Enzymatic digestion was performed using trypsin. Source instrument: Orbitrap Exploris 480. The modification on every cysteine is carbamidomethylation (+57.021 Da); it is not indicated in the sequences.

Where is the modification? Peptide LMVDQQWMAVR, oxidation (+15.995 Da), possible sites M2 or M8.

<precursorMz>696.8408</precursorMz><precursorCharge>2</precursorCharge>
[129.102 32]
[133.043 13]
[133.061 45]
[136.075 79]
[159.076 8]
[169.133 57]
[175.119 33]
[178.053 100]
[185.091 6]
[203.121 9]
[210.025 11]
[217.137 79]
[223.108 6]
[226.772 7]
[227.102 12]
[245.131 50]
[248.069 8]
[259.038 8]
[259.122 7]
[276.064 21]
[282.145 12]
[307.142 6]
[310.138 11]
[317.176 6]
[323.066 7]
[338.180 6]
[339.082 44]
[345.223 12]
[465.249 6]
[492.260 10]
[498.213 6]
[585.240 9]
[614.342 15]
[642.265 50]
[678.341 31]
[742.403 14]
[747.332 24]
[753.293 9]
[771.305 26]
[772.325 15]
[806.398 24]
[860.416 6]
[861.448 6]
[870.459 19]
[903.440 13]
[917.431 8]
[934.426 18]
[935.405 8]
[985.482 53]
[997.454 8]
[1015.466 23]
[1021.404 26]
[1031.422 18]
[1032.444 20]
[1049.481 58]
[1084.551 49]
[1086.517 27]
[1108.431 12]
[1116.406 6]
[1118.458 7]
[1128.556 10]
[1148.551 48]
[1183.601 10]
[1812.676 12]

The modified site is M8, giving LMVDQQWM[Oxidation]AVR. b2 at 245.131, y8 at 1049.481 and y9 at 1148.551 can be matched with the modification on M8, but not with it on M2.

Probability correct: 99%
Peaks accounted for:
y1: 175.119
y3: 345.223
y4: 492.260
y5: 678.341
y6: 806.398
y8: 1049.481
y9: 1148.551
b2: 245.131
y5-CH4SO: 614.342
y6-CH4SO: 742.403
y7-CH4SO: 870.459
y7-NH3: 917.431
y8-CH4SO: 985.482
y9-CH4SO: 1084.551
b8-NH3: 1031.422
a2: 217.137